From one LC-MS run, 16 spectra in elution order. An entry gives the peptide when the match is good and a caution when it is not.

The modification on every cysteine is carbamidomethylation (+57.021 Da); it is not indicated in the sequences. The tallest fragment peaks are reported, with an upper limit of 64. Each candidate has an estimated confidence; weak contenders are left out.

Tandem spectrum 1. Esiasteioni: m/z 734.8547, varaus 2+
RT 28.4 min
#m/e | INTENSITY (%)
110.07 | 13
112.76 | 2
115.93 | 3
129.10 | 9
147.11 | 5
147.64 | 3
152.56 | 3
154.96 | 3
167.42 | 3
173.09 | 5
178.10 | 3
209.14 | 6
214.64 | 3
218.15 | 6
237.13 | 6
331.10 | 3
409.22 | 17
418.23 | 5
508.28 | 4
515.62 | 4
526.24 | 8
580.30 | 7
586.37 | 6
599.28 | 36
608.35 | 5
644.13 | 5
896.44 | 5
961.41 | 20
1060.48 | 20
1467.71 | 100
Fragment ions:
| m/z | ion |
|---|---|
| 147.11 | y1 |
| 218.15 | y2 |
| 418.23 | y4 |
| 961.41 | y9 |
| 1060.48 | y10 |
| 599.28 | y11++ |
| 173.09 | b2 |
| 409.22 | b4 |
| 508.28 | b5 |
| 526.24 | b10++ |
| 129.10 | y1-H2O |
| 209.14 | VH-CO internal |
| 237.13 | VH internal |
| 110.07 | imm H |
Proposed peptide: TAVHVDNQADAEAK (99%)

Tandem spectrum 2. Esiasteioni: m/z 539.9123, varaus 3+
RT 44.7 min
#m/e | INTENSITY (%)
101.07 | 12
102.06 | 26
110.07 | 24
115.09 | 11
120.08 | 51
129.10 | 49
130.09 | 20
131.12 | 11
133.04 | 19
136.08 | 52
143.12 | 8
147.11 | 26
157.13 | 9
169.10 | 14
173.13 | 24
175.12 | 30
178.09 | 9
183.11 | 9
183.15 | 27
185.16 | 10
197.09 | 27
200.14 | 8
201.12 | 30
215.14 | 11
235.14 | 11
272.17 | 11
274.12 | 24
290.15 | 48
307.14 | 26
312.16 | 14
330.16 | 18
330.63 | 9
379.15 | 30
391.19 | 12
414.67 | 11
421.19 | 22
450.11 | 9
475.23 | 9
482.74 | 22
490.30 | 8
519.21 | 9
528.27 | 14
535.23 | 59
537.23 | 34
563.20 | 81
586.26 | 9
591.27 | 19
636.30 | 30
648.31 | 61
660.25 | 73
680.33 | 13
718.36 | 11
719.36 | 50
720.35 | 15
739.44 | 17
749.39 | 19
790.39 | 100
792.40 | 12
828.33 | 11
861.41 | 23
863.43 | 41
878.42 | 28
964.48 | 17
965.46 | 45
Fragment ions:
| m/z | ion |
|---|---|
| 147.11 | y1 |
| 307.14 | y2 |
| 421.19 | y3 |
| 535.23 | y4 |
| 648.31 | y5 |
| 719.36 | y6 |
| 790.39 | y7 |
| 861.41 | y8 |
| 528.27 | y10++ |
| 274.12 | b2 |
| 563.20 | b4 |
| 660.25 | b5 |
| 828.33 | b7 |
| 129.10 | y1-H2O |
| 130.09 | y1-NH3 |
| 450.11 | CEC internal |
| 102.06 | imm E |
| 133.04 | imm C(cam) |
Proposed peptide: LCECPPAAAINNCK (99%)

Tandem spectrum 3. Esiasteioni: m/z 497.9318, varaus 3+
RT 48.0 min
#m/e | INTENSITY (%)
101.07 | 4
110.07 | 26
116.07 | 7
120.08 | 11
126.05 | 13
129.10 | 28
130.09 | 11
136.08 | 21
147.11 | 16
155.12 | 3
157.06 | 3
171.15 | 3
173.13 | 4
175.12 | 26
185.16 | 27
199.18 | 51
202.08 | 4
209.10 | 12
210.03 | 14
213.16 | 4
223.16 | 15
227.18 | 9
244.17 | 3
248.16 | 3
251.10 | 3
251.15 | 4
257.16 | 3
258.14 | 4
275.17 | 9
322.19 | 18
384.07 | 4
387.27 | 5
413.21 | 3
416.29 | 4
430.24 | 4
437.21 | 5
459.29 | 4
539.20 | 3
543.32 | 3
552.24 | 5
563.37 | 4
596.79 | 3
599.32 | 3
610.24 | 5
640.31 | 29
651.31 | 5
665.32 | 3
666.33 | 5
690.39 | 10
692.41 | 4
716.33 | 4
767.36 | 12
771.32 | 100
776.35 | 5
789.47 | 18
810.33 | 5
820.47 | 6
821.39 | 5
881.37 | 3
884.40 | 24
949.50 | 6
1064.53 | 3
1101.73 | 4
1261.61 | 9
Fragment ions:
| m/z | ion |
|---|---|
| 175.12 | y1 |
| 416.29 | y3 |
| 563.37 | y4 |
| 692.41 | y5 |
| 820.47 | y6 |
| 949.50 | y7 |
| 596.79 | y9++ |
| 640.31 | y10++ |
| 213.16 | b2 |
| 1261.61 | y10-H2O |
| 185.16 | a2 |
| 101.07 | imm Q |
| 120.08 | imm F |
Proposed peptide: VLSNEEQEFIKR (99%)

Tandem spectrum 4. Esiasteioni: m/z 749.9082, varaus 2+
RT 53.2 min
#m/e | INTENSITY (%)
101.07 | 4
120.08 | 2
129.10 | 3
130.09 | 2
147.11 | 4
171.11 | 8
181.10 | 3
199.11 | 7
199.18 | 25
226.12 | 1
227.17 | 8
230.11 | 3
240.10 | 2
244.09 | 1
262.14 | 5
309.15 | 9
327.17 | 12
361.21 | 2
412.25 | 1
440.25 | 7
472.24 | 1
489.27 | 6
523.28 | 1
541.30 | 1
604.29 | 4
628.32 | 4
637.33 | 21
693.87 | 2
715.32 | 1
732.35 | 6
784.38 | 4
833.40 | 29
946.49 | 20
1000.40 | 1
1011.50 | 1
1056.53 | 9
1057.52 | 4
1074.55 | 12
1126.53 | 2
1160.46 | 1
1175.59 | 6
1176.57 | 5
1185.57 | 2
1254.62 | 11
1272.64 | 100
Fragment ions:
| m/z | ion |
|---|---|
| 147.11 | y1 |
| 262.14 | y2 |
| 361.21 | y3 |
| 489.27 | y4 |
| 604.29 | y5 |
| 732.35 | y6 |
| 833.40 | y7 |
| 946.49 | y8 |
| 1074.55 | y9 |
| 1175.59 | y10 |
| 1272.64 | y11 |
| 227.17 | b2 |
| 129.10 | y1-H2O |
| 130.09 | y1-NH3 |
| 472.24 | y4-NH3 |
| 715.32 | y6-NH3 |
| 1056.53 | y9-H2O |
| 1057.52 | y9-NH3 |
| 199.18 | a2 |
| 171.11 | PT-CO internal |
| 181.10 | PT-H2O internal |
| 199.11 | PT internal |
| 230.11 | TQ internal |
| 244.09 | QD internal |
| 309.15 | PTQ-H2O internal |
| 327.17 | PTQ internal |
| 440.25 | IPTQ internal |
| 541.30 | PTQLT internal |
| 101.07 | imm Q |
Proposed peptide: IIPTQLTQDQVDK (99%)

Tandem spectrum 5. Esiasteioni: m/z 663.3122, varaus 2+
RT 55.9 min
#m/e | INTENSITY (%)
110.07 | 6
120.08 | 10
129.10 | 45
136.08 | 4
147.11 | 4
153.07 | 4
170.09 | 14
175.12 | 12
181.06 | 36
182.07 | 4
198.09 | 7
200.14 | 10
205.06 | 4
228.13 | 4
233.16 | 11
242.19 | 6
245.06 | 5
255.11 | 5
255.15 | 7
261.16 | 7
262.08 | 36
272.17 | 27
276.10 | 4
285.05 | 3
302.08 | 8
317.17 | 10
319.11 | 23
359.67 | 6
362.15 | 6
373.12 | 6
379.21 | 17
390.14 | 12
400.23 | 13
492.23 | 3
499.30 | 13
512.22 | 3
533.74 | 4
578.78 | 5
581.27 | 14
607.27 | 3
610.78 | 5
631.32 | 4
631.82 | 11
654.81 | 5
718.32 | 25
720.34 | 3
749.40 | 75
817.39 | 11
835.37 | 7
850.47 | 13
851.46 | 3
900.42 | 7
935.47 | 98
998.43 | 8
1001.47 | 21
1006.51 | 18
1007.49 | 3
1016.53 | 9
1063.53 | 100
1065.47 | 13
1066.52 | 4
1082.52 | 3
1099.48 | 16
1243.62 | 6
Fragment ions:
| m/z | ion |
|---|---|
| 175.12 | y1 |
| 272.17 | y2 |
| 400.23 | y3 |
| 499.30 | y4 |
| 749.40 | y6 |
| 935.47 | y7 |
| 1006.51 | y8 |
| 1063.53 | y9 |
| 262.08 | b2 |
| 319.11 | b3 |
| 390.14 | b4 |
| 255.15 | y2-NH3 |
| 198.09 | b2-CH4SO |
| 245.06 | b2-NH3 |
| 255.11 | b3-CH4SO |
| 302.08 | b3-NH3 |
| 373.12 | b4-NH3 |
| 512.22 | b5-CH4SO |
| 362.15 | a4 |
| 200.14 | VQ-CO internal |
| 205.06 | M[+15.9949]G internal |
| 228.13 | VQ internal |
| 276.10 | M[+15.9949]GA internal |
| 136.08 | imm Y |
Proposed peptide: NM[+15.9949]GAWSYVQPR isolated at M+1 (90%)
Probable co-eluting peptide: LFTM[+15.9949]VHSDFGR [z=2] - b2 261.16, y3 379.21, y5 581.27, y6 718.32, y7 817.39, y9 1065.47

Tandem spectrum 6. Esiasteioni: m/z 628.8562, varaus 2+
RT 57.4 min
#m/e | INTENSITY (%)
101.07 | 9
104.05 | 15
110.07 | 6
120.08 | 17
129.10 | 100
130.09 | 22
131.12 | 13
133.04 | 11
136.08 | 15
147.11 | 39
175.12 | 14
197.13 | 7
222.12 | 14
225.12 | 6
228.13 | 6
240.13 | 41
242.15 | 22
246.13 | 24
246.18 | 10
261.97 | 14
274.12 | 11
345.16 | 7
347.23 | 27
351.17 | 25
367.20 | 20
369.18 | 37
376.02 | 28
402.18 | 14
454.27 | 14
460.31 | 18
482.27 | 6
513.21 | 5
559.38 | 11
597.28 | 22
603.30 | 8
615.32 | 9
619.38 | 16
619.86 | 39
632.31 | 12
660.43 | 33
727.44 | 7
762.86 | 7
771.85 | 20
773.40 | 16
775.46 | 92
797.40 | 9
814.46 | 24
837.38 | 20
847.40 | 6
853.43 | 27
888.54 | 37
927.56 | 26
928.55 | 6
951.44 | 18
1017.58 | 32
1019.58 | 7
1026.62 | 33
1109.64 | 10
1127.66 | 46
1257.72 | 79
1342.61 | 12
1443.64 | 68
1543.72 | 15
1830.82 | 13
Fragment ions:
| m/z | ion |
|---|---|
| 147.11 | y1 |
| 246.18 | y2 |
| 347.23 | y3 |
| 460.31 | y4 |
| 559.38 | y5 |
| 660.43 | y6 |
| 775.46 | y7 |
| 888.54 | y8 |
| 1017.58 | y9 |
| 240.13 | b2 |
| 369.18 | b3 |
| 482.27 | b4 |
| 597.28 | b5 |
| 797.40 | b7 |
| 129.10 | y1-H2O |
| 130.09 | y1-NH3 |
| 1127.66 | y10-H2O |
| 222.12 | b2-H2O |
| 351.17 | b3-H2O |
| 454.27 | a4 |
| 101.07 | imm Q |
Proposed peptide: [-17.0265]-QKEIDTVITVK (99%)

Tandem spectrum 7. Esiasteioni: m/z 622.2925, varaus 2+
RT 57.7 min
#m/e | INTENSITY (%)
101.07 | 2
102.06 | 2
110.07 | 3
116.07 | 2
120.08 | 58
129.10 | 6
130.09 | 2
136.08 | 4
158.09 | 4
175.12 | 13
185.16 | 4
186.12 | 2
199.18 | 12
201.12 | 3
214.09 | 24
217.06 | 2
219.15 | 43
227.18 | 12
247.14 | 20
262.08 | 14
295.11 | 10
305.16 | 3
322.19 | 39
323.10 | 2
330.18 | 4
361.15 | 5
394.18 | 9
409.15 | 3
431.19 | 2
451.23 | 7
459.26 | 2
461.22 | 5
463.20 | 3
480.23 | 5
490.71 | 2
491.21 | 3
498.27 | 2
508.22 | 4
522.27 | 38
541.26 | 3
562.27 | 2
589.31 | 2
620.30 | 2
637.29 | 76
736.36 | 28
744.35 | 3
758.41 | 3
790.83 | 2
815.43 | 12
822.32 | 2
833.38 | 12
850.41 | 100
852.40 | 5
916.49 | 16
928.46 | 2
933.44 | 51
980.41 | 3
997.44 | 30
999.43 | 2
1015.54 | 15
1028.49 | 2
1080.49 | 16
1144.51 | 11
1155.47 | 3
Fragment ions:
| m/z | ion |
|---|---|
| 175.12 | y1 |
| 322.19 | y2 |
| 451.23 | y3 |
| 522.27 | y4 |
| 637.29 | y5 |
| 736.36 | y6 |
| 850.41 | y7 |
| 997.44 | y8 |
| 1144.51 | y9 |
| 247.14 | b2 |
| 394.18 | b3 |
| 508.22 | b4 |
| 158.09 | y1-NH3 |
| 305.16 | y2-NH3 |
| 833.38 | y7-NH3 |
| 933.44 | y8-CH4SO |
| 980.41 | y8-NH3 |
| 490.71 | y8-NH3++ |
| 330.18 | b3-CH4SO |
| 219.15 | a2 |
| 480.23 | a4 |
| 262.08 | M[+15.9949]N internal |
| 295.11 | FM[+15.9949] internal |
| 361.15 | M[+15.9949]NV internal |
| 409.15 | FM[+15.9949]N internal |
| 102.06 | imm E |
| 120.08 | imm F |
Proposed peptide: VFM[+15.9949]NVDAEFR (99%)

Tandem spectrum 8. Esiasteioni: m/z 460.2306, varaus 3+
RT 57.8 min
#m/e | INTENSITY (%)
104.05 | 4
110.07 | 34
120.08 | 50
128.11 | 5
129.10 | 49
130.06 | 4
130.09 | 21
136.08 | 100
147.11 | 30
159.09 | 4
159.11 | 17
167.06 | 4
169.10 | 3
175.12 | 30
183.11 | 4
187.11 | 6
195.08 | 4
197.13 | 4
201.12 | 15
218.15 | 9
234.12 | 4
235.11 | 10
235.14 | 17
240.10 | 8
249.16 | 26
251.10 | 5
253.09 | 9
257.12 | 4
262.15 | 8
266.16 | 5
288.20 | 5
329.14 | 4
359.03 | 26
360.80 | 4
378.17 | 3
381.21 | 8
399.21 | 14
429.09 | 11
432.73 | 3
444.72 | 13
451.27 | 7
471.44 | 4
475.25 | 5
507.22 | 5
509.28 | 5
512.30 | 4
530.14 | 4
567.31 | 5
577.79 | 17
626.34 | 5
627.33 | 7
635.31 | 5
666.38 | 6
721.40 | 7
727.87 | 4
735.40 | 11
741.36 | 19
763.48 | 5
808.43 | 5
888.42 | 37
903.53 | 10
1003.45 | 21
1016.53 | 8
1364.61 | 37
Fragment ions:
| m/z | ion |
|---|---|
| 175.12 | y1 |
| 262.15 | y2 |
| 399.21 | y3 |
| 512.30 | y4 |
| 627.33 | y5 |
| 741.36 | y6 |
| 888.42 | y7 |
| 444.72 | y7++ |
| 1003.45 | y8 |
| 249.16 | a2 |
| 378.17 | YVD internal |
| 110.07 | imm H |
| 120.08 | imm F |
| 136.08 | imm Y |
Proposed peptide: IYVDFNDLHSR (99%)

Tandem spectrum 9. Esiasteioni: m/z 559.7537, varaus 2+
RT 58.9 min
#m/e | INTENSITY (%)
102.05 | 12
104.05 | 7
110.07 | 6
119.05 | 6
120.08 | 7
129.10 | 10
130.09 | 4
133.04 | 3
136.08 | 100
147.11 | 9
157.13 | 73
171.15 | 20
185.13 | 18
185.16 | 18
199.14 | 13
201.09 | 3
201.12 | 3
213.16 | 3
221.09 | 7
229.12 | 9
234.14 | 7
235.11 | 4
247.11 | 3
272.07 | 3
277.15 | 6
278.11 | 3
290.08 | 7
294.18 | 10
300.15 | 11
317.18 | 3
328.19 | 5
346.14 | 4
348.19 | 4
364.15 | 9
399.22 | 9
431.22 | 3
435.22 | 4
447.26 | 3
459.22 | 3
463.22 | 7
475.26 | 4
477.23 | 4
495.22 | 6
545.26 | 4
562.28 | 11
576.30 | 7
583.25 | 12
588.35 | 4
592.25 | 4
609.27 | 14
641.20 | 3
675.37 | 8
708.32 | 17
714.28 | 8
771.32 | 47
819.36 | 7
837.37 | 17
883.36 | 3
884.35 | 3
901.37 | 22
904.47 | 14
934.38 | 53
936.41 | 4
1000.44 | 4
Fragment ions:
| m/z | ion |
|---|---|
| 147.11 | y1 |
| 294.18 | y2 |
| 583.25 | y4 |
| 714.28 | y5 |
| 771.32 | y6 |
| 934.38 | y7 |
| 185.13 | b2 |
| 348.19 | b3 |
| 129.10 | y1-H2O |
| 130.09 | y1-NH3 |
| 277.15 | y2-NH3 |
| 157.13 | a2 |
| 221.09 | YG internal |
| 272.07 | CE-H2O internal |
| 290.08 | CE internal |
| 102.05 | imm E |
| 104.05 | imm M |
| 120.08 | imm F |
| 133.04 | imm C(cam) |
| 136.08 | imm Y |
Proposed peptide: AIYGMCEFK (99%)

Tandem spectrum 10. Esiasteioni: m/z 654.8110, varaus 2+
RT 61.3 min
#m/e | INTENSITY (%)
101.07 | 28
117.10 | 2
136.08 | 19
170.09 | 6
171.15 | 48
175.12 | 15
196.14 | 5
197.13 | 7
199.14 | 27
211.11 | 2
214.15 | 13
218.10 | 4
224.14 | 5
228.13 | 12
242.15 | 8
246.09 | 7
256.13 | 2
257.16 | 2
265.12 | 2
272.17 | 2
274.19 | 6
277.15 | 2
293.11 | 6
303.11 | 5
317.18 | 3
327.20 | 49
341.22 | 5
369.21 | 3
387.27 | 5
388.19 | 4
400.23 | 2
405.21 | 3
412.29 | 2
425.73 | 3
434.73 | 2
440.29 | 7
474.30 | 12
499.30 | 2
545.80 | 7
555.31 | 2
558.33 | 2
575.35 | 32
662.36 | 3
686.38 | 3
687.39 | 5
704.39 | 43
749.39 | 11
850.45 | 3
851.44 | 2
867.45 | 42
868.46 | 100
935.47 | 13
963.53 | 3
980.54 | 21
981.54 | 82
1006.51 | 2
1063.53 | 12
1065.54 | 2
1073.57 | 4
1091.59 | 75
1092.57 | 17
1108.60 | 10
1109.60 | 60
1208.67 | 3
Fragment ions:
| m/z | ion |
|---|---|
| 175.12 | y1 |
| 272.17 | y2 |
| 400.23 | y3 |
| 499.30 | y4 |
| 662.36 | y5 |
| 749.39 | y6 |
| 935.47 | y7 |
| 1006.51 | y8 |
| 1063.53 | y9 |
| 246.09 | b2 |
| 303.11 | b3 |
| 218.10 | a2 |
| 136.08 | imm Y |
Proposed peptide: NMGAWSYVQPR (90%)
Probable co-eluting peptide: VVQLYETSLVR [z=2] - b2 199.14, y2 274.19, b3 327.20, y3 387.27, b4 440.29, y4 474.30, y5 575.35, y6 704.39, y7 867.45, y8 980.54, y9 1108.60

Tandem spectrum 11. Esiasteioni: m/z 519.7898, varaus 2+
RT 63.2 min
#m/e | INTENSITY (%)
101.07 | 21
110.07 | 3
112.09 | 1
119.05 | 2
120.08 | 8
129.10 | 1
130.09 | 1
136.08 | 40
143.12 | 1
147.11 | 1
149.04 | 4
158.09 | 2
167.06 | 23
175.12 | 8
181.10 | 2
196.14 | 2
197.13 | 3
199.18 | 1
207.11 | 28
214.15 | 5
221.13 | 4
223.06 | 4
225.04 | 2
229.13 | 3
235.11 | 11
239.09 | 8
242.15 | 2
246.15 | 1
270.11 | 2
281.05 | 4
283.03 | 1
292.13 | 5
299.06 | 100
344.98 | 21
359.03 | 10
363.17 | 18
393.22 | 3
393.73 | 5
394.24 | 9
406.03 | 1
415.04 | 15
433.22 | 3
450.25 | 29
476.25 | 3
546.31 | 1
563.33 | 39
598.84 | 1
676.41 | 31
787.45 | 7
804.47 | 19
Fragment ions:
| m/z | ion |
|---|---|
| 175.12 | y1 |
| 246.15 | y2 |
| 393.22 | y3 |
| 450.25 | y4 |
| 563.33 | y5 |
| 676.41 | y6 |
| 804.47 | y7 |
| 235.11 | b2 |
| 363.17 | b3 |
| 476.25 | b4 |
| 158.09 | y1-NH3 |
| 229.13 | y2-NH3 |
| 433.22 | y4-NH3 |
| 546.31 | y5-NH3 |
| 787.45 | y7-NH3 |
| 207.11 | a2 |
| 214.15 | QI-CO internal |
| 242.15 | QI internal |
| 292.13 | YQ internal |
| 112.09 | imm R-NH3 |
| 120.08 | imm F |
| 136.08 | imm Y |
Proposed peptide: AYQIIGFAR (99%)

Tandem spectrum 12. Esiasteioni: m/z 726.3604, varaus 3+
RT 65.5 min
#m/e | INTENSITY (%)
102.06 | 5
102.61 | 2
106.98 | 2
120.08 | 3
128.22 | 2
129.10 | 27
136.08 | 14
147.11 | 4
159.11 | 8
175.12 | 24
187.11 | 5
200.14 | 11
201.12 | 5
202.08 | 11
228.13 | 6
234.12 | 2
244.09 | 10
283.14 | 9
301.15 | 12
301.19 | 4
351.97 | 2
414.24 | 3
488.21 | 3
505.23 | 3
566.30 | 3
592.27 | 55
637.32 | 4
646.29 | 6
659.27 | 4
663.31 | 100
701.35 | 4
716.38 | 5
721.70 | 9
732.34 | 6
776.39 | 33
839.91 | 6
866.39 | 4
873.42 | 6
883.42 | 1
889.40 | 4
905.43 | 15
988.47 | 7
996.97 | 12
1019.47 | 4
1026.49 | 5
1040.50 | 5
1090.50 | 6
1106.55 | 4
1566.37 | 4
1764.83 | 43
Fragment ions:
| m/z | ion |
|---|---|
| 175.12 | y1 |
| 505.23 | y4 |
| 592.27 | y5 |
| 663.31 | y6 |
| 776.39 | y7 |
| 905.43 | y8 |
| 1019.47 | y9 |
| 1090.50 | y10 |
| 187.11 | b2 |
| 301.15 | b3 |
| 414.24 | b4 |
| 701.35 | b13++ |
| 488.21 | y4-NH3 |
| 659.27 | y12-NH3++ |
| 873.42 | y16-H2O++ |
| 283.14 | b3-H2O |
| 159.11 | a2 |
| 200.14 | NL-CO internal |
| 201.12 | LS internal |
| 202.08 | SN internal |
| 228.13 | NL internal |
| 244.09 | NE internal |
| 102.06 | imm E |
Proposed peptide: VSNLSTLKDEANELASNTDR (99%)

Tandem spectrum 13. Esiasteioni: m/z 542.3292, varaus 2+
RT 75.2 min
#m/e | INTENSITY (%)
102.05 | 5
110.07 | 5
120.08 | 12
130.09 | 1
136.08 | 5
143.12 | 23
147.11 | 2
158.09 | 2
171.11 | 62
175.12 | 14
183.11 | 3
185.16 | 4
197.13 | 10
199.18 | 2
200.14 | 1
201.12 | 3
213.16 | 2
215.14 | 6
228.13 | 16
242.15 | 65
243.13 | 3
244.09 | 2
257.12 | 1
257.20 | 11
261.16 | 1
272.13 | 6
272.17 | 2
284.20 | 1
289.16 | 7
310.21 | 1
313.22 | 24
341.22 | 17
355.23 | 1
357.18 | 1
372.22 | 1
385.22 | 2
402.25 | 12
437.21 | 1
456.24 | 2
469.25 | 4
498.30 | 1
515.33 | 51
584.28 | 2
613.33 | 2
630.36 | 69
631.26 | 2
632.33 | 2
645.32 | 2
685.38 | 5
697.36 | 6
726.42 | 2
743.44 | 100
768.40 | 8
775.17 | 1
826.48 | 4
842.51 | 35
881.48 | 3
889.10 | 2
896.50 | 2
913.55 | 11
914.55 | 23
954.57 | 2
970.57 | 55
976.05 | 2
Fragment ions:
| m/z | ion |
|---|---|
| 175.12 | y1 |
| 289.16 | y2 |
| 402.25 | y3 |
| 515.33 | y4 |
| 630.36 | y5 |
| 743.44 | y6 |
| 372.22 | y6++ |
| 842.51 | y7 |
| 913.55 | y8 |
| 970.57 | y9 |
| 171.11 | b2 |
| 242.15 | b3 |
| 341.22 | b4 |
| 158.09 | y1-NH3 |
| 272.13 | y2-NH3 |
| 385.22 | y3-NH3 |
| 498.30 | y4-NH3 |
| 613.33 | y5-NH3 |
| 726.42 | y6-NH3 |
| 143.12 | a2 |
| 313.22 | a4 |
| 185.16 | VL-CO internal |
| 200.14 | LN-CO internal |
| 213.16 | VL internal |
| 228.13 | LN internal |
| 284.20 | AVL internal |
| 456.24 | DLLN internal |
Proposed peptide: IGAVLDLLNR (99%)
Probable co-eluting peptide: KKLEADINELEIALDHANK [z=4] - y1 147.11, b2 257.20, y2 261.16, y4 469.25, y5 584.28, b6 685.38, y7 768.40

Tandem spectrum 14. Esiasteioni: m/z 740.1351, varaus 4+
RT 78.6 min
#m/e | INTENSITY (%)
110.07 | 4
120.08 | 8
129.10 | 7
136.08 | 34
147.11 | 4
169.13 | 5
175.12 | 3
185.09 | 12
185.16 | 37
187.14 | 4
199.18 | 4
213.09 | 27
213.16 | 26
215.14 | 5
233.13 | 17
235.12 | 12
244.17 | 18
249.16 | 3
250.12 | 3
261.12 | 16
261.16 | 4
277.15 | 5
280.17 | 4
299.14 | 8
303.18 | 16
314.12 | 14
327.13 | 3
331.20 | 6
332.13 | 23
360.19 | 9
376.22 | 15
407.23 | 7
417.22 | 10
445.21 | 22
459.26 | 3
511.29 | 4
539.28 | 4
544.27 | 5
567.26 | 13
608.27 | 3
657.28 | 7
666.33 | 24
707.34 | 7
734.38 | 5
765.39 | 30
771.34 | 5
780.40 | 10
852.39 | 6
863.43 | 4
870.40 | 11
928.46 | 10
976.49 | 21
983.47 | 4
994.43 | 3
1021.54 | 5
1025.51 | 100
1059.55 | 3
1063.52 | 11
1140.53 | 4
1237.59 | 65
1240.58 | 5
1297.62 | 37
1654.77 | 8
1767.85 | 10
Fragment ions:
| m/z | ion |
|---|---|
| 175.12 | y1 |
| 303.18 | y2 |
| 976.49 | y8 |
| 1063.52 | y9 |
| 1297.62 | y11 |
| 771.34 | y13++ |
| 1654.77 | y14 |
| 1767.85 | y15 |
| 780.40 | b6 |
| 539.28 | b9++ |
| 928.46 | b24+++ |
| 1059.55 | b9-H2O |
| 360.19 | VYP internal |
| 459.26 | VYPV internal |
| 110.07 | imm H |
| 120.08 | imm F |
| 136.08 | imm Y |
Proposed peptide: FKQNVYPVTLLLEDPHSPVQYADQR (90%)
Probable co-eluting peptide: VIYYPSM[+15.9949]IPDPYVVCYPK [z=3] - y1 147.11, b2 213.16, y2 244.17, b3 376.22, y3 407.23, y4 567.26, y5 666.33, y6 765.39, b7 870.40, y8 1025.51, y9 1140.53, y10 1237.59

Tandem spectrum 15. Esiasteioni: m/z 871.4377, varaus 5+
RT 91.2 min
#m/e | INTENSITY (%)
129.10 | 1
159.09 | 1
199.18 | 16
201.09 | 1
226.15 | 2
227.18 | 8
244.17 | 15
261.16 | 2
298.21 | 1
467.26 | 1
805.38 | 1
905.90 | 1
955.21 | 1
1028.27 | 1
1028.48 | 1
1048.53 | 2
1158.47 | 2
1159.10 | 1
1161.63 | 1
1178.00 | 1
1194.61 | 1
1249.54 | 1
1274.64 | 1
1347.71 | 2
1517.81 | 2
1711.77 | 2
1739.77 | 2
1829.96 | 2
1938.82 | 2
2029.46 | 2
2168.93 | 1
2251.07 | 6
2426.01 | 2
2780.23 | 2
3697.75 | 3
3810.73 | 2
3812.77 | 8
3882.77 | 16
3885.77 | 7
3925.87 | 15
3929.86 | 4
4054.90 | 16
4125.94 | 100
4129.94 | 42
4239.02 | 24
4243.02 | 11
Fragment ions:
| m/z | ion |
|---|---|
| 244.17 | y2 |
| 1048.53 | y8 |
| 1161.63 | y9 |
| 1347.71 | y10 |
| 1517.81 | y12 |
| 1829.96 | y16 |
| 1159.10 | y21++ |
| 1194.61 | y22++ |
| 227.18 | b2 |
| 298.21 | b3 |
| 129.10 | y1-H2O |
| 226.15 | y2-H2O |
| 199.18 | a2 |
| 159.09 | imm W |
Proposed peptide: ILAELDTDRIEVENCGHAESAAEGAALGIWLYQELRDPK (45%) / ILAELDTDRIEVENCGHAESAAEGAALGIWIYQELRDPK (45%)
The sequence fits with Ile and with Leu.

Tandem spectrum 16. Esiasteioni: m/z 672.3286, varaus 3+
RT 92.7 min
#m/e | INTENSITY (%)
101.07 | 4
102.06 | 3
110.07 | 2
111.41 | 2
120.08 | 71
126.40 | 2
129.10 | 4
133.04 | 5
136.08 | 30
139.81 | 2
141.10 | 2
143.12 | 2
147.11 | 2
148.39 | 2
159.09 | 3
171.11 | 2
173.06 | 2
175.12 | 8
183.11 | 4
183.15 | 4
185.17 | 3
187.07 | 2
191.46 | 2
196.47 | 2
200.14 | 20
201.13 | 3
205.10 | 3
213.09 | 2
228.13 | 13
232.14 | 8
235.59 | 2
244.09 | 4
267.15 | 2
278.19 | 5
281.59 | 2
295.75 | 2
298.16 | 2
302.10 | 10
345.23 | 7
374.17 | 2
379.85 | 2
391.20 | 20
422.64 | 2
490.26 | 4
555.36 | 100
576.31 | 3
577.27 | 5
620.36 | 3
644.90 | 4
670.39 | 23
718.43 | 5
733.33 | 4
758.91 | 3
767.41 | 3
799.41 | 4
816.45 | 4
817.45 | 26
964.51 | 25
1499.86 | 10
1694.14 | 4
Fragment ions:
| m/z | ion |
|---|---|
| 175.12 | y1 |
| 232.14 | y2 |
| 345.23 | y3 |
| 555.36 | y5 |
| 278.19 | y5++ |
| 670.39 | y6 |
| 817.45 | y7 |
| 964.51 | y8 |
| 228.13 | b2 |
| 391.20 | b3 |
| 490.26 | b4 |
| 374.17 | b3-NH3 |
| 200.14 | a2 |
| 143.12 | VA-CO internal |
| 171.11 | VA internal |
| 173.06 | GD internal |
| 187.07 | DA internal |
| 213.09 | DP internal |
| 244.09 | AGD internal |
| 120.08 | imm F |
| 133.04 | imm C(cam) |
| 136.08 | imm Y |
Proposed peptide: NLYVAGDASCFFDPLLGR (99%)

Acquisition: The sample was obtained from Drosophila melanogaster. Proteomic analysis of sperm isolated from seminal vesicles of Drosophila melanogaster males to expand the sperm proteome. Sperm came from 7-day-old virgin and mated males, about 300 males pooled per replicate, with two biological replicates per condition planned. Sample conditions: strain: w1118; material: sperm from seminal vesicles; time: 7 days old; medium: cornmeal medium. Protease used: trypsin. The peptides were measured on Q Exactive.